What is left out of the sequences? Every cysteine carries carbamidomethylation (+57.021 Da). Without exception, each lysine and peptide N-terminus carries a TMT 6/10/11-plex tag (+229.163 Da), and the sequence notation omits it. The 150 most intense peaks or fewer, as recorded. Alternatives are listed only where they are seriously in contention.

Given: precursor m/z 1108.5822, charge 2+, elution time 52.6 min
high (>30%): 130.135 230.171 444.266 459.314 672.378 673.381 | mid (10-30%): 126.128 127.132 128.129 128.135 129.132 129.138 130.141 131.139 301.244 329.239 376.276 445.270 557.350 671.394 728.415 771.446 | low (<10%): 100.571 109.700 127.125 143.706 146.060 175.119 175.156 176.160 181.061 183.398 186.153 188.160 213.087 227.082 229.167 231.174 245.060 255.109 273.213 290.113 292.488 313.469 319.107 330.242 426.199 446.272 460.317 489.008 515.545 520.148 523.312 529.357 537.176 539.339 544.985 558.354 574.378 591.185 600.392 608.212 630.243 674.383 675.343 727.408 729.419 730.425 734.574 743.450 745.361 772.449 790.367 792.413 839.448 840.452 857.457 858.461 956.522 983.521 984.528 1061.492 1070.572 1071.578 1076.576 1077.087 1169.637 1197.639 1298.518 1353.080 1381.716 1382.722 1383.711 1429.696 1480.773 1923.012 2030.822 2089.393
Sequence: VDIDVPDVNVEGPDM[Oxidation]K (almost certain)
Mods: oxidation on M15
Formula: C90[13C]8H160N20[15N]2O33S
Theoretical neutral mass: 2215.1448 Da
Matched intensity: 90%
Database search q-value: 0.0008
From protein: AHNAK nucleoprotein (Ahnak, E9Q616)
Location: 4594-4609
Protein's organism: Mus musculus
Interpreted peaks: 126.13 reporter, 127.13 reporter, 127.13 reporter, 128.13 reporter, 128.14 reporter, 129.13 reporter, 129.14 reporter, 130.14 reporter, 130.14 reporter, 131.14 reporter, 213.09 int(PD), 230.17 whole tag, 231.17 whole tag 13C, 301.24 a1, 329.24 b1, 330.24 b1 13C, 376.28 y1, 426.20 int(PDVN), 444.27 b2, 445.27 b2 13C, 446.27 b2 13C2, 459.31 y2-CH4SO, 460.32 y2-CH4SO 13C, 523.31 y2, 529.36 a3, 539.34 b3-H2O, 557.35 b3, 558.35 b3 13C, 671.39 y4-CH4SO, 672.38 b4, 673.38 b4 13C, 674.38 b4 13C2, 728.42 y5-CH4SO, 729.42 y5-CH4SO 13C, 730.43 y5-CH4SO 13C2, 743.45 a5, 771.45 b5, 772.45 b5 13C, 792.41 y5, 857.46 y6-CH4SO, 858.46 y6-CH4SO 13C, 956.52 y7-CH4SO, 983.52 b7, 984.53 b7 13C, 1070.57 y8-CH4SO, 1071.58 y8-CH4SO 13C, 1076.58 prec-CH4SO^2, 1077.09 prec-CH4SO^2 13C, 1169.64 y9-CH4SO, 1381.72 y11-CH4SO, 1382.72 y11-CH4SO 13C

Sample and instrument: Origin (species): Mus musculus. Recorded for this sample: strain: C57BL/6 background; material: tibialis anterior muscle; health: mixed: healthy and Duchenne muscular dystrophy models; time: 80 weeks of age; multiplexed genotypes: wild type, mdx, mdx52 (3 mice each); fraction: IEF fraction 02. Digestion: trypsin. For these measurements the instrument was Q Exactive and fragmentation was done by HCD.